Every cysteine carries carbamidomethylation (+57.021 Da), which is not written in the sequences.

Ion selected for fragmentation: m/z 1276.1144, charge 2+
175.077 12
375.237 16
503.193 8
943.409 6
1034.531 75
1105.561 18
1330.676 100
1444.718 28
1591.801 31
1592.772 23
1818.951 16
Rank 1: MNQEVMNLFNPQAPAQTFDSIR
Confidence: probable
Calculated monoisotopic mass: 2550.1995 Da
Error: +5.8 ppm
Matched intensity: 85%
Backbone bonds with an ion: 7 of 21
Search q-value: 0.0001
From protein: DNA-directed RNA polymerase subunit beta' (rpoC, Q57CP9)
Location: 1-22
Protein's organism: Brucella abortus
Order taken from the database: M1-E4, V5-L8, P11-Q12, P14-D19, S20-R22
Peaks accounted for: y12 (1330.676); y9 (1034.531); y14 (1591.801); y13 (1444.718); y10 (1105.561); y3 (375.237); b4 (503.193); b8-NH3 (943.409)

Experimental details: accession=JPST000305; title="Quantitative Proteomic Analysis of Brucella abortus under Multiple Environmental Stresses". The sample was sourced from Brucella abortus. The sample: strain: 104-M; material: cells. Cleaved with trypsin. Spectra from Q Exactive.